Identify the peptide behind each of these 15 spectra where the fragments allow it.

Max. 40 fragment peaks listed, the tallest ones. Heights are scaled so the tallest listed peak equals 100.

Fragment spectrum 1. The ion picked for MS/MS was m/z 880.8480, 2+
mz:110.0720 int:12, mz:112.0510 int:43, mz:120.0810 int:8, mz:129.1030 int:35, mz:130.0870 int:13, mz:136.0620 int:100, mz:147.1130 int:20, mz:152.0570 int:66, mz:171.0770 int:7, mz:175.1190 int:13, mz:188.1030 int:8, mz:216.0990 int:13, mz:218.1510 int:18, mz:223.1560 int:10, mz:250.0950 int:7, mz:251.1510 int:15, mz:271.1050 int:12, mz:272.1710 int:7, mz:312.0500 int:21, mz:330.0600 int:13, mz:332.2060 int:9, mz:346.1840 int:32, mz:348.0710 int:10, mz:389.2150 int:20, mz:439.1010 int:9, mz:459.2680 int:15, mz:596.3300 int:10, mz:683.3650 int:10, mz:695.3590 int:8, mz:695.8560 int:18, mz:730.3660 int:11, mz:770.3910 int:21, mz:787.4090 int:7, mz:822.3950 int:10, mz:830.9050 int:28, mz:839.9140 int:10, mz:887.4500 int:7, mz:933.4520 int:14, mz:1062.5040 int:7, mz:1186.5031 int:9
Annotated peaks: imm(H) (110.0720); y1 (175.1190); a2 (188.1030); b2 (216.0990); y3 (346.1840); y4 (459.2680); y5 (596.3300); y6 (683.3650); y7 (770.3910); y8 (933.4520); y9 (1062.5040)
Shortlist:
1. NTGDSGS(+79.97)EYSSHIGNR, probability 0.50
2. NTGDS(+79.97)GSEYSSHIGNR, probability 0.45
Precursor neutral mass: 1759.681 Da

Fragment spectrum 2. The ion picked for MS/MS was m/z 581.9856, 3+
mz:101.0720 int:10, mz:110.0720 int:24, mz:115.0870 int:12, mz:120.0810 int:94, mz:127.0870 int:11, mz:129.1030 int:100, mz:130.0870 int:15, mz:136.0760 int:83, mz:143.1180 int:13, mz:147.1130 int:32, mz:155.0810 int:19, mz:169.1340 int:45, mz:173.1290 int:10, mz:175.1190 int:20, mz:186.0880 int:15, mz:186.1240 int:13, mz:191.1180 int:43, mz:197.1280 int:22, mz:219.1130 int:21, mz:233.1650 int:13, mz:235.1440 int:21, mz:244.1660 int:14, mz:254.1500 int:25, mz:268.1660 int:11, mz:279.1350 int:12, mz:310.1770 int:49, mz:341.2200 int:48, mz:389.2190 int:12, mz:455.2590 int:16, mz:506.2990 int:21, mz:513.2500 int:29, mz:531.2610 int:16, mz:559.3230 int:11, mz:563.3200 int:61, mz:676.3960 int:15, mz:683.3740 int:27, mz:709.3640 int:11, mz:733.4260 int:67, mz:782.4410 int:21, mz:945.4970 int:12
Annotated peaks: y1-H2O (129.1030); y1-NH3 (130.0870); imm(Y) (136.0760); y1 (147.1130); internal GPV (254.1500); internal PVA (268.1660); y2 (310.1770); y4 (506.2990); b4-H2O (513.2500); b4 (531.2610); y5 (563.3200); y7 (733.4260)
Shortlist:
1. EC(+57.02)KIPVANVGIGPVYK, probability 0.90
Formula: C79H130N20O22S
Calculated monoisotopic mass: 1742.9389 Da
Cleavages seen: 6 of 15
Precursor neutral mass: 1742.935 Da
Stretches of unproven order: E1-I4, P5-V9, G10-I11, P13-V14

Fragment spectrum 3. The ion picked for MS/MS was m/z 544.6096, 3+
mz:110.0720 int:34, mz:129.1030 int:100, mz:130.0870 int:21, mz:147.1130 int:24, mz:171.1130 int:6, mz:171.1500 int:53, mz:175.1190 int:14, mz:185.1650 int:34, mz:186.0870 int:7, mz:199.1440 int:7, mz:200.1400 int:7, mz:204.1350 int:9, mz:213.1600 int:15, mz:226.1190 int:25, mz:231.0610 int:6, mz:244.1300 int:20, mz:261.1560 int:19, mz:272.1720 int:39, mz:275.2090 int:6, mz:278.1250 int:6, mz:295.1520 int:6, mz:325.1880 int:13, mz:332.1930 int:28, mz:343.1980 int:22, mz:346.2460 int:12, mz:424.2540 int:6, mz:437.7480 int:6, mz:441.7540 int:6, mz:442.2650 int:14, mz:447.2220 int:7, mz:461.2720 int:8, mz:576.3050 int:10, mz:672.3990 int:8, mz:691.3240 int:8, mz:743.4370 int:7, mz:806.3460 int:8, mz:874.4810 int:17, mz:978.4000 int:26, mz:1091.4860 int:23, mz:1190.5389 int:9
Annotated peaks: y1-H2O (129.1030); y1-NH3 (130.0870); y1 (147.1130); a2 (171.1500); b2 (199.1440); y2 (275.2090); internal VDK (343.1980); y3 (346.2460); b4-H2O (424.2540); b4 (442.2650); y4 (461.2720); y5 (576.3050); y6 (691.3240); y7 (806.3460); y9 (978.4000); y10 (1091.4860); y11 (1190.5389)
Shortlist:
1. VVDKVIGDDDDDAKK, probability 0.99
Formula: C68H114N18O28
Calculated monoisotopic mass: 1630.8050 Da
Cleavages seen: 11 of 14
Precursor neutral mass: 1630.807 Da
Stretches of unproven order: D3-K4, G7-D8

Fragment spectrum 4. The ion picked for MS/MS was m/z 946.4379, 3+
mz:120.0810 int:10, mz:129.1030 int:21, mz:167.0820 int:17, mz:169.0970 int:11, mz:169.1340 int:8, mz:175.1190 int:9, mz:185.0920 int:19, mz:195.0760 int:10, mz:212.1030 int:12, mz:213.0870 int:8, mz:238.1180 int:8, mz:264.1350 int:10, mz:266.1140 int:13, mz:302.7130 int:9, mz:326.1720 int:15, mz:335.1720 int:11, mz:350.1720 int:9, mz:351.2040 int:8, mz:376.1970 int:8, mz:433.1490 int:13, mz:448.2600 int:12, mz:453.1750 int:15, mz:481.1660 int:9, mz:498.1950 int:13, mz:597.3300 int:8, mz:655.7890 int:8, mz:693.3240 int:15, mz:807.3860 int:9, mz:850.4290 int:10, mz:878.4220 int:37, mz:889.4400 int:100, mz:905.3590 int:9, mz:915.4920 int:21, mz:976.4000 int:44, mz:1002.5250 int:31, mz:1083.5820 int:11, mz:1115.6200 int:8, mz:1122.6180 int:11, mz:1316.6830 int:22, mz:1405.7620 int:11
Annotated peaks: internal AP (169.0970); y1 (175.1190); y3 (376.1970); internal APS(+79.97)P (433.1490); b14-H3PO4²⁺ (655.7890); y6 (693.3240); b9-H3PO4 (807.3860); b10-H3PO4 (878.4220); y8 (889.4400); b9 (905.3590); b10 (976.4000); y9 (1002.5250); y10 (1115.6200); y12 (1316.6830)
Shortlist:
1. RGS(+79.97)HATSGAAPS(+79.97)PAISNILPVTSESNR, probability 0.40
2. RGSHATS(+79.97)GAAPS(+79.97)PAISNILPVTSESNR, probability 0.30
3. RGSHAT(+79.97)SGAAPS(+79.97)PAISNILPVTSESNR, probability 0.20
Precursor neutral mass: 2836.292 Da

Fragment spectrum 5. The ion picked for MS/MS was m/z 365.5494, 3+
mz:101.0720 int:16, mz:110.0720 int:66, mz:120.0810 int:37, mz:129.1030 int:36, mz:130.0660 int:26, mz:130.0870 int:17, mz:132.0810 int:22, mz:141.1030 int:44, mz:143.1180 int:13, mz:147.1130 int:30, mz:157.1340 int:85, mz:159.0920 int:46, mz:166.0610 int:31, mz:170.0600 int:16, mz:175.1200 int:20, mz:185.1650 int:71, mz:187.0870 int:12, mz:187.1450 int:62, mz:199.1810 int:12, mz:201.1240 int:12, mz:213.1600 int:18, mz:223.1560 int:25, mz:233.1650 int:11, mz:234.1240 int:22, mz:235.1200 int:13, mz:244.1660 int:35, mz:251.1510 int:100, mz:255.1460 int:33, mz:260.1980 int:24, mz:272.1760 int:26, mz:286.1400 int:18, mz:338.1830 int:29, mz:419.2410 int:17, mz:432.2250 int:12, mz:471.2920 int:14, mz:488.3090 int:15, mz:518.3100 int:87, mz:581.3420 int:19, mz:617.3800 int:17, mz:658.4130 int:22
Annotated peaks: imm(H) (110.0720); y1-H2O (129.1030); y1-NH3 (130.0870); y1 (147.1130); imm(W) (159.0920); y2 (244.1660); a2 (272.1760); y5 (581.3420)
Shortlist:
1. LWTLTVHPK, probability 0.90
Formula: C53H83N13O12
Calculated monoisotopic mass: 1093.6284 Da
Cleavages seen: 3 of 8
Precursor neutral mass: 1093.626 Da
Stretches of unproven order: L1-L4, T5-H7

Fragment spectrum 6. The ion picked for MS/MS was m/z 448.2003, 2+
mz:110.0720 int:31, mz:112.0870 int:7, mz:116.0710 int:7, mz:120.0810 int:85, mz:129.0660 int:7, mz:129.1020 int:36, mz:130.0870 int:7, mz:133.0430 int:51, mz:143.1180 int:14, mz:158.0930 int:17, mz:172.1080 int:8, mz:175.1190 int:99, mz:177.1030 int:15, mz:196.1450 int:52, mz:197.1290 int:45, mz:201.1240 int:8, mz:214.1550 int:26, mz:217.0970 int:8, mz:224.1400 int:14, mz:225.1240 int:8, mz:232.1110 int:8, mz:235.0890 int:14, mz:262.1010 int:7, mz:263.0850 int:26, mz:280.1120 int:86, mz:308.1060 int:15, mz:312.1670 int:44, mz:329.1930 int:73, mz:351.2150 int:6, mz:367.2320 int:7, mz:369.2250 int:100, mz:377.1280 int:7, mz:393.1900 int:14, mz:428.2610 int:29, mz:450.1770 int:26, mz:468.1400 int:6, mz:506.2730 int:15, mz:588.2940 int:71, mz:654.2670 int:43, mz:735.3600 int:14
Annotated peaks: imm(R-NH3) (112.0870); imm(F) (120.0810); a1 (133.0430); y1-NH3 (158.0930); y1 (175.1190); internal VP (197.1290); a2 (280.1120); b2 (308.1060); y3-NH3 (312.1670); y3 (329.1930); y4 (428.2610); b3 (468.1400); y5 (588.2940); y6 (735.3600)
Shortlist:
1. C(+57.02)FC(+57.02)VPGR, probability 0.99
Formula: C37H58N12O10S2
Calculated monoisotopic mass: 894.3840 Da
Cleavages seen: 5 of 6
Precursor neutral mass: 894.386 Da
Stretches of unproven order: P5-G6

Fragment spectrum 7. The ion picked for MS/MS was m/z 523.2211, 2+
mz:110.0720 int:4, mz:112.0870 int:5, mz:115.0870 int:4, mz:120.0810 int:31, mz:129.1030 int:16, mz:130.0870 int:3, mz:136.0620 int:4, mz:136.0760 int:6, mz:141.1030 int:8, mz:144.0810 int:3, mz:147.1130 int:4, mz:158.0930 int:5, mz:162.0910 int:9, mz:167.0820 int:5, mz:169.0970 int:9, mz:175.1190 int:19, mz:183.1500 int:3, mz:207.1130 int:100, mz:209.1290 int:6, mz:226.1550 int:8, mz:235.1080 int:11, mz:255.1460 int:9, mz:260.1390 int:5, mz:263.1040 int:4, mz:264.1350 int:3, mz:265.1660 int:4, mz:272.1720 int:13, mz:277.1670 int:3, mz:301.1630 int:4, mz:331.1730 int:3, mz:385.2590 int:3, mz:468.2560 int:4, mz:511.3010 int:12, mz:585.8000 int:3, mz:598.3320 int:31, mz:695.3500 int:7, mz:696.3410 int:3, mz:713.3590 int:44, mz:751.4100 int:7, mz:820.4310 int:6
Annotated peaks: imm(R-NH3) (112.0870); imm(F) (120.0810); y1-NH3 (158.0930); y1 (175.1190); a2 (207.1130); b2 (235.1080); y2-NH3 (255.1460); internal FD (263.1040); y2 (272.1720); y3 (385.2590); y5-H3PO4 (511.3010); y6-H3PO4 (598.3320); y7-H3PO4 (713.3590)
Shortlist:
1. SFDSGS(+79.97)LPR, probability 0.80
2. SFDS(+79.97)GSLPR, probability 0.15
Precursor neutral mass: 1044.428 Da

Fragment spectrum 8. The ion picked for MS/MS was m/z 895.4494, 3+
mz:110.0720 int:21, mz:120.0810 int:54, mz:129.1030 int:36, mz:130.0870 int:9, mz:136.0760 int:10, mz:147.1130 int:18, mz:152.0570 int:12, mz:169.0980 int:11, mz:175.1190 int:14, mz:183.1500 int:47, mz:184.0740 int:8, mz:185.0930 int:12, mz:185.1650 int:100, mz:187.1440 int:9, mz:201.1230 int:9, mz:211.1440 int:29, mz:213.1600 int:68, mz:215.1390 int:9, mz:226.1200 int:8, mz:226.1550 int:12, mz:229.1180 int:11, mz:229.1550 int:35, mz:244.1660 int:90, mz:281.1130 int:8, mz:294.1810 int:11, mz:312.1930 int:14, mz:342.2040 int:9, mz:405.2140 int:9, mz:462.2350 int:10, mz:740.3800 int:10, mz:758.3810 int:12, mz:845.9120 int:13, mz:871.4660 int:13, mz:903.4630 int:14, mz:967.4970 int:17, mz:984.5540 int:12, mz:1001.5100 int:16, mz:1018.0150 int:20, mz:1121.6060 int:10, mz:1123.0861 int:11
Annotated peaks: imm(H) (110.0720); y1-H2O (129.1030); y1-NH3 (130.0870); y1 (147.1130); internal PL-CO (183.1500); a2 (185.1650); internal LT-CO (187.1440); internal TV (201.1230); internal PL (211.1440); b2 (213.1600); internal LT (215.1390); y2-H2O (226.1550); internal VE (229.1180); y2 (244.1660); internal PLT-H2O (294.1810); internal PLT (312.1930); b3 (342.2040); y13²⁺ (740.3800); y6 (758.3810); y7 (871.4660); y17-H3PO4²⁺ (903.4630); y19-H3PO4²⁺ (967.4970); y8 (984.5540); y20-H3PO4²⁺ (1018.0150); y9 (1121.6060); y22-H3PO4²⁺ (1123.0861)
Shortlist:
1. IVEPLTGAGS(+79.97)TVSEAAHLINERDPK, probability 0.55
2. IVEPLTGAGST(+79.97)VSEAAHLINERDPK, probability 0.30
3. IVEPLTGAGSTVS(+79.97)EAAHLINERDPK, probability 0.10
Precursor neutral mass: 2683.326 Da

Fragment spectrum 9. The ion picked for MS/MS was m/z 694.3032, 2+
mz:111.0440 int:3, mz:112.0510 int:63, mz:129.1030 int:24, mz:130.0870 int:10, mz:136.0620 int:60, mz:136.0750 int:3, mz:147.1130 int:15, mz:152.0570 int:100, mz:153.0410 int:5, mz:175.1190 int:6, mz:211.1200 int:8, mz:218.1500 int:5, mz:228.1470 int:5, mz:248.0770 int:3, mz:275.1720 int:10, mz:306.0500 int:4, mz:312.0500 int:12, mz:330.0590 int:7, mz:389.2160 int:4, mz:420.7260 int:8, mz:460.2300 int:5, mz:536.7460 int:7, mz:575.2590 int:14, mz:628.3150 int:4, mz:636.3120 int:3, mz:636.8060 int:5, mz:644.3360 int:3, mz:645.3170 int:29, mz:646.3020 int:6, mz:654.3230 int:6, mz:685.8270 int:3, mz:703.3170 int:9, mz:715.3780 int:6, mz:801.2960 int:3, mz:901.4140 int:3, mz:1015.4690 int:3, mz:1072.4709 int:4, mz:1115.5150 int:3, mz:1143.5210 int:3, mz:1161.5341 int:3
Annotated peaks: y1-H2O (129.1030); y1-NH3 (130.0870); imm(Y) (136.0750); y1 (147.1130); b2-NH3 (211.1200); y2 (218.1500); b2 (228.1470); y3 (275.1720); y4 (389.2160); b4-H3PO4 (460.2300); b11-H3PO4²⁺ (536.7460); b5-H3PO4 (575.2590); y7 (644.3360); prec-H3PO4²⁺ (645.3170); b6-H3PO4 (646.3020); b7-H3PO4 (703.3170); y8 (715.3780); b7 (801.2960); b9-H3PO4 (901.4140); b10-H3PO4 (1015.4690); b11-H3PO4 (1072.4709); b12-H3PO4 (1143.5210)
Shortlist:
1. ARYS(+79.97)DAGPTNGAK, probability 0.99
Formula: C54H87N18O23P
Calculated monoisotopic mass: 1386.5929 Da
Cleavages seen: 8 of 12
Precursor neutral mass: 1386.592 Da
Stretches of unproven order: A1-R2, Y3-D5, P8-T9

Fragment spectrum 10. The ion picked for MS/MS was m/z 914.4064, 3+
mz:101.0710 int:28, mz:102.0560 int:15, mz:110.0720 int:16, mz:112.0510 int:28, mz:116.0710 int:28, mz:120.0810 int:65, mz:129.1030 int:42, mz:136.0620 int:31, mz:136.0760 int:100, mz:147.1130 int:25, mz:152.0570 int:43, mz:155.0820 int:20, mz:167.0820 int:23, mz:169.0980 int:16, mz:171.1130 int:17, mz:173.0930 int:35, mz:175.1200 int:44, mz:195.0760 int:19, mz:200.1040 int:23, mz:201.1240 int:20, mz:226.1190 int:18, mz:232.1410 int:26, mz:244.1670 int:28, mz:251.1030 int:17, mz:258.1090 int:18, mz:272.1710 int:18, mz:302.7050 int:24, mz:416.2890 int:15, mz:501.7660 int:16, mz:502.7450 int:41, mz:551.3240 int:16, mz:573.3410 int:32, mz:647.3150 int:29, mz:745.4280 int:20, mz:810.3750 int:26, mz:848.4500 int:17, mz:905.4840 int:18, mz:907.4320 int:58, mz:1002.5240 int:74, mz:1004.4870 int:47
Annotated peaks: imm(Q) (101.0710); imm(F) (120.0810); y1 (175.1200); b2 (200.1040); y10²⁺ (501.7660); y5 (573.3410); y8 (848.4500); y9 (905.4840); y10 (1002.5240)
Shortlist:
1. AQNTGTSTGSFGSGSFAT(+79.97)PGSTSPTLSR, probability 0.25
2. AQNTGTSTGSFGSGS(+79.97)FATPGSTSPTLSR, probability 0.05
3. AQNTGTS(+79.97)TGSFGSGSFATPGSTSPTLSR, probability 0.05
4. AQNT(+79.97)GTSTGSFGSGSFATPGSTSPTLSR, probability 0.05
Precursor neutral mass: 2740.197 Da

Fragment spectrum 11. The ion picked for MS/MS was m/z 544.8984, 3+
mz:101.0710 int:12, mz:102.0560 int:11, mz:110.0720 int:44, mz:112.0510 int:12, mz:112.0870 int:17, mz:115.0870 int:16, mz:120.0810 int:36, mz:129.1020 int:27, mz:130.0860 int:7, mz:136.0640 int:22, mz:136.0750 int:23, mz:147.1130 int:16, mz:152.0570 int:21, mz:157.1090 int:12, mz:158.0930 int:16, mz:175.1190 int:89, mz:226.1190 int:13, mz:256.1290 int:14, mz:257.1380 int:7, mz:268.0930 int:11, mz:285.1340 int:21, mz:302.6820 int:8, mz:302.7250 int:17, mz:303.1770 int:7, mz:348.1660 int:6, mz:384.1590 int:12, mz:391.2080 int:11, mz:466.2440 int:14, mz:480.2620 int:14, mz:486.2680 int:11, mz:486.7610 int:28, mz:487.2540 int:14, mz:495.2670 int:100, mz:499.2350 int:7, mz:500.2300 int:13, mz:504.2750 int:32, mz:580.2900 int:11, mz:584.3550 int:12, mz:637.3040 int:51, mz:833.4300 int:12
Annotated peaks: imm(Q) (101.0710); imm(H) (110.0720); imm(R-NH3) (112.0870); imm(F) (120.0810); imm(Y) (136.0750); y1-H2O (157.1090); y1-NH3 (158.0930); y1 (175.1190); a2 (257.1380); b2 (285.1340); y2 (303.1770); y3 (466.2440); b4 (500.2300); y4 (580.2900); y5 (637.3040)
Shortlist:
1. HFSQTS(+79.97)DLGNYQR, probability 0.60
2. HFSQT(+79.97)SDLGNYQR, probability 0.30
3. HFS(+79.97)QTSDLGNYQR, probability 0.05
Precursor neutral mass: 1631.673 Da

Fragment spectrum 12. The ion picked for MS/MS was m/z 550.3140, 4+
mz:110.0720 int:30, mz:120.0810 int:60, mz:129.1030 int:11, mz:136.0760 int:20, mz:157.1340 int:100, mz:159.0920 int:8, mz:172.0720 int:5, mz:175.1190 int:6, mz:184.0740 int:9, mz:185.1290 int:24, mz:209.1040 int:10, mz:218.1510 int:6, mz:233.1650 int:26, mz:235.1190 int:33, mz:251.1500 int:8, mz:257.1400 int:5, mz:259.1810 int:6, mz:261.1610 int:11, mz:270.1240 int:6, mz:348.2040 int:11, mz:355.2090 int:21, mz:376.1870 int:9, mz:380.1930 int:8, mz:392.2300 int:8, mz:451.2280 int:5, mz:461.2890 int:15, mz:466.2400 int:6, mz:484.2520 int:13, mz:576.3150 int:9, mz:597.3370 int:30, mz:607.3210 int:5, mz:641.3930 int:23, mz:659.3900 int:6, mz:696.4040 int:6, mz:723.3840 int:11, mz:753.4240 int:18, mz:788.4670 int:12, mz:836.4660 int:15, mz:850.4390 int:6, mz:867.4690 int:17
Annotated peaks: imm(H) (110.0720); imm(F) (120.0810); y1-H2O (129.1030); a2 (157.1340); internal NG (172.0720); b2 (185.1290); internal HA (209.1040); y2 (218.1510); internal IF-CO (233.1650); internal PH (235.1190); internal HL (251.1500); internal IF (261.1610); internal PHL (348.2040); y3 (355.2090); internal FLD (376.1870); internal LEH (380.1930); internal LEHA (451.2280); internal PHLL (461.2890); y4-H2O (466.2400); y4 (484.2520); y5 (597.3370); internal PHLLPT (659.3900); y6 (696.4040); y7 (753.4240); y8-NH3 (850.4390); y8 (867.4690)
Shortlist:
1. AIFLDPHLLPTLNGVLEHAK, probability 0.90
Formula: C103H164N26O27
Calculated monoisotopic mass: 2197.2259 Da
Cleavages seen: 8 of 19
Precursor neutral mass: 2197.227 Da
Stretches of unproven order: A1-I2, F3-L12, A19-K20

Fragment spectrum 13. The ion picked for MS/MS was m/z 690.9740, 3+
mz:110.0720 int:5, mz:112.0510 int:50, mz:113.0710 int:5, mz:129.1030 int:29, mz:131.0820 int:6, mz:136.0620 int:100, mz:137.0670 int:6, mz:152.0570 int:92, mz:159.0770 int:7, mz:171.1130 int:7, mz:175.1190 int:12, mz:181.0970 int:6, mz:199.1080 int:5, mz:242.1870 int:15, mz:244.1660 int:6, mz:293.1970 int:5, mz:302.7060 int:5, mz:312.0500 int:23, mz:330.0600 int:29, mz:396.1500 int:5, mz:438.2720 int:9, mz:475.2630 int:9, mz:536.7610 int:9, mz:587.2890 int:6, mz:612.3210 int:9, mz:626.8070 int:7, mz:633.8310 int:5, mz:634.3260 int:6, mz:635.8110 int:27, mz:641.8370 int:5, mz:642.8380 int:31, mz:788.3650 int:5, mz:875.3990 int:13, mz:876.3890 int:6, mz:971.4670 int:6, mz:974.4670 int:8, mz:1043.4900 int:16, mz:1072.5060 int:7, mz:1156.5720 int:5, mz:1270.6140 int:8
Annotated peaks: imm(H) (110.0720); a2 (131.0820); b2 (159.0770); y1 (175.1190); y4 (475.2630); y10²⁺ (536.7610); y11²⁺ (587.2890); y5 (612.3210); y12-H2O²⁺ (626.8070); y12²⁺ (635.8110); y9 (971.4670); y10 (1072.5060); y12 (1270.6140)
Shortlist:
1. ASTS(+79.97)SSSIPTTGSSQHSNVR, probability 0.25
2. ASTSS(+79.97)SSIPTTGSSQHSNVR, probability 0.25
3. ASTSSS(+79.97)SIPTTGSSQHSNVR, probability 0.15
4. ASTSSSS(+79.97)IPTTGSSQHSNVR, probability 0.15
Precursor neutral mass: 2069.900 Da

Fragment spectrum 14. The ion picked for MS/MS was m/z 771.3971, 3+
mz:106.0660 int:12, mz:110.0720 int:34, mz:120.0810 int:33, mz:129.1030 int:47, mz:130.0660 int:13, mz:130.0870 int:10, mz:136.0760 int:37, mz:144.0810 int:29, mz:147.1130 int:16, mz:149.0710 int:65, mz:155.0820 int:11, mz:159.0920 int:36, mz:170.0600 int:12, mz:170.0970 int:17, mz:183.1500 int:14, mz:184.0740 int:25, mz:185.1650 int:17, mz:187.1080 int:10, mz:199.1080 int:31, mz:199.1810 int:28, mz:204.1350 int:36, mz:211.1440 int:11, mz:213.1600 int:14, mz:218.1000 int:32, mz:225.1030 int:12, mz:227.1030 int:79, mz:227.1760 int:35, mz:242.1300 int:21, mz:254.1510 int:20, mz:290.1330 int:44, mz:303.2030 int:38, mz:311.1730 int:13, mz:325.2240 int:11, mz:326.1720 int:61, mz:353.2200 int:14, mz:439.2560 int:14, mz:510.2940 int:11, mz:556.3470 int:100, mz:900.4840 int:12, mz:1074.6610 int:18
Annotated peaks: imm(H) (110.0720); y1-H2O (129.1030); y1-NH3 (130.0870); imm(Y) (136.0760); y1 (147.1130); imm(W) (159.0920); y2-NH3 (187.1080); y2 (204.1350); internal PGV (254.1510); a2 (290.1330); y3 (303.2030); internal PEV (326.1720); internal PGVV (353.2200); internal PEVL (439.2560); internal PEVLA (510.2940); y6 (556.3470); y10 (900.4840)
Shortlist:
1. WMPEVLAYLATHAASDPGVVGK, probability 0.60
Precursor neutral mass: 2311.169 Da

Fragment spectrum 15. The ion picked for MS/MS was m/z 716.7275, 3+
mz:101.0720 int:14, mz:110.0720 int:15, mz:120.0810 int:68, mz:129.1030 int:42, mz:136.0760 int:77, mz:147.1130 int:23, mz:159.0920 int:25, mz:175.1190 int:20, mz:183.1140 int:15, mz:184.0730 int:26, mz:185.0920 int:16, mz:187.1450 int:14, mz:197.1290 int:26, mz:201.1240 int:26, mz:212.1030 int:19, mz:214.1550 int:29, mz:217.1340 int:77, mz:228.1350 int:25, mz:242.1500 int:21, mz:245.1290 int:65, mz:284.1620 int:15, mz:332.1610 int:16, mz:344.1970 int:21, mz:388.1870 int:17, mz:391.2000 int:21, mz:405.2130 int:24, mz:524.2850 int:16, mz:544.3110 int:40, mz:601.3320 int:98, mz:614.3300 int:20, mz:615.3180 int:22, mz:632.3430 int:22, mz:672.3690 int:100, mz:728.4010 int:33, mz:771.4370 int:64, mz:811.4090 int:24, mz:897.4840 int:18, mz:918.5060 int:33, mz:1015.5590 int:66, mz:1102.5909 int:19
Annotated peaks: a1 (101.0720); imm(F) (120.0810); y1-H2O (129.1030); imm(Y) (136.0760); y1 (147.1130); internal LS-H2O (183.1140); internal SP (185.0920); internal LS (201.1240); internal PN (212.1030); a2 (214.1550); internal PF-CO (217.1340); internal LN (228.1350); b2 (242.1500); internal PF (245.1290); internal SPF (332.1610); internal PFV (344.1970); b3-NH3 (388.1870); internal YLN (391.2000); b3 (405.2130); y5 (544.3110); y6 (601.3320); b5-H2O (614.3300); b5-NH3 (615.3180); b5 (632.3430); y7 (672.3690); b6-NH3 (728.4010); y8 (771.4370); y9 (918.5060); y10 (1015.5590); y11 (1102.5909)
Shortlist:
1. QLYLNLSTLSPFVAGPNSVK, probability 0.99
Formula: C99H158N24O29
Calculated monoisotopic mass: 2147.1627 Da
Cleavages seen: 11 of 19
Precursor neutral mass: 2147.161 Da
Stretches of unproven order: Q1-L2, L4-N5, L6-L9, P16-V19

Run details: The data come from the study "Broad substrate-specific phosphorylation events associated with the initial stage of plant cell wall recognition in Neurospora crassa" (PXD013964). The origin of the sample is Neurospora crassa. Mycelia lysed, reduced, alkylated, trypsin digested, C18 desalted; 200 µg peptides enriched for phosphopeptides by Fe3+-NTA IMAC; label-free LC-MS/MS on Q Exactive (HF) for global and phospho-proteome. Protease: trypsin.